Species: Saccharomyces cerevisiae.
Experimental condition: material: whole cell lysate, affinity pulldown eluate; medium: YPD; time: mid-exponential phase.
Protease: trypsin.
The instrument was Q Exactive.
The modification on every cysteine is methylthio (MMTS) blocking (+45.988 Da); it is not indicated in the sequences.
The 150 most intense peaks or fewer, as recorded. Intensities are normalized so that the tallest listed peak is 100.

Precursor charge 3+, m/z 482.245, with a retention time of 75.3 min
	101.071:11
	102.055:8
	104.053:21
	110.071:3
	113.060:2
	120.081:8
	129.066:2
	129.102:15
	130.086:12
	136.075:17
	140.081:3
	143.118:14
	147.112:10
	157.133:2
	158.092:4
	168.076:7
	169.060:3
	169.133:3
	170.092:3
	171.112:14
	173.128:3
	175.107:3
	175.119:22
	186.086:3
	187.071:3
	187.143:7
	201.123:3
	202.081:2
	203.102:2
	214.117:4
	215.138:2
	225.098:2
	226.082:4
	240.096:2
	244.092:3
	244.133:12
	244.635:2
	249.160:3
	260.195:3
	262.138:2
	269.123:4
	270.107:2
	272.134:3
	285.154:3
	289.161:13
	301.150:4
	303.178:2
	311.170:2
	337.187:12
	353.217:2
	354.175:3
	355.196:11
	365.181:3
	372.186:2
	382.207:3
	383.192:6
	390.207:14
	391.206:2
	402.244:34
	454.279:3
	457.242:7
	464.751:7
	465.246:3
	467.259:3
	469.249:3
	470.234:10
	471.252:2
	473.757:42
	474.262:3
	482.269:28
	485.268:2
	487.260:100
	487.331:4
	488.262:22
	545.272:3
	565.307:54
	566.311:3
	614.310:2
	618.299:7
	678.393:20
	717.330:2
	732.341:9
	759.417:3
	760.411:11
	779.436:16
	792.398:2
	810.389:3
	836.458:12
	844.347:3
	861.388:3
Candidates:
1. VAVNSLENMPSQR | high
PTMs: none | Chemical formula: C59H101N19O21S | Calculated monoisotopic mass: 1443.7140 Da | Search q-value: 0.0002 | Protein: Protein LDB19 (LDB19, Q12502) | Species: Saccharomyces cerevisiae | Order not fixed by the main ion series: V1-A2, V3-S5
Matched peaks:
175.119 y1
303.178 y2
390.207 y3
487.260 y4
244.133 y4²⁺
618.299 y5
732.341 y6
861.388 y7
171.112 b2
471.252 b5
158.092 y1-NH3
469.249 y4-H2O
470.234 y4-NH3
844.347 y7-NH3
810.389 b8-NH3
143.118 a2
285.154 int(AVN)
301.150 int(VNS)
372.186 int(AVNS)
101.071 Imm-Q
102.055 Imm-E
104.053 Imm-M
244.635 y4²⁺ 13C
488.262 y4 13C